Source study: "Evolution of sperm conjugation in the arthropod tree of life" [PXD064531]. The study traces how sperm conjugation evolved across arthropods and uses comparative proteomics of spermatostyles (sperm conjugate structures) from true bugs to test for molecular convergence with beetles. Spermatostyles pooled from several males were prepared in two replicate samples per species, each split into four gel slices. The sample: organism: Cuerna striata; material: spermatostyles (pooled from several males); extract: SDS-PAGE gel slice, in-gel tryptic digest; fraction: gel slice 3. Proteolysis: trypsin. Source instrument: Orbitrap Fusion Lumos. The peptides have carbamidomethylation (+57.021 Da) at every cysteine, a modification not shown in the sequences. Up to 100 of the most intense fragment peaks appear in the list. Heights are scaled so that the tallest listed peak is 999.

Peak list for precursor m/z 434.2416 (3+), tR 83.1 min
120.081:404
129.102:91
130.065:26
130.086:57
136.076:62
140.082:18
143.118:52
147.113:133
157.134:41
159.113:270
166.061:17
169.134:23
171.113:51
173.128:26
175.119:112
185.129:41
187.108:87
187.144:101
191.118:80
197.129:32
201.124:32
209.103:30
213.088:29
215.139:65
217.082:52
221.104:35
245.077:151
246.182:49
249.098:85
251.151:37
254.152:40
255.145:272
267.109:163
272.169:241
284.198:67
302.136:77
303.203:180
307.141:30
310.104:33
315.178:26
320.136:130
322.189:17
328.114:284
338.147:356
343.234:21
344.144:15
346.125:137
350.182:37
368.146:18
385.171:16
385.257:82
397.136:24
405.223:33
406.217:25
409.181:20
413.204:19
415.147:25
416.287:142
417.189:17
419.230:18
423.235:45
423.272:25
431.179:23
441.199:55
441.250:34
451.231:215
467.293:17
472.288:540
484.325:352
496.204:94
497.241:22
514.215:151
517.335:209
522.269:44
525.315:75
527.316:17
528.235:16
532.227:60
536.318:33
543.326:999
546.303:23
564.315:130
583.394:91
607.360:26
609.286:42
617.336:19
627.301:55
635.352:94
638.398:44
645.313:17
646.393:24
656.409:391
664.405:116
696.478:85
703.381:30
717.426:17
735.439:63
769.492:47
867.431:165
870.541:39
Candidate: SVDETILASLPR (prob. 99%)
Mods: none
Formula: C56H97N15O20
Calculated monoisotopic mass: 1299.7034 Da
Precursor mass error: -0.4 ppm
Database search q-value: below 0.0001
Measured neutral mass: 1299.703 Da
Assignments:
159.113  a2
175.119  y1
187.108  b2
255.145  y2-NH3
272.169  y2
302.136  b3
328.114  DET-H2O internal
344.144  VDE internal
346.125  DET internal
385.257  y3
431.179  b4
472.288  y4
514.215  b5-H2O
525.315  y5-H2O
532.227  b5
543.326  y5
627.301  b6-H2O
638.398  y6-H2O
645.313  b6
656.409  y6
769.492  y7
870.541  y8
Probable co-eluting peptide: EHALLAFTLGVK, charge 3, m/z 433.59; its peaks: y1 147.113, y2 246.182, b2 267.109, y3 303.203, b3 338.147, y4 416.287, b4 451.231, y5 517.335, b5 564.315, b6 635.352, y6 664.405, y7 735.439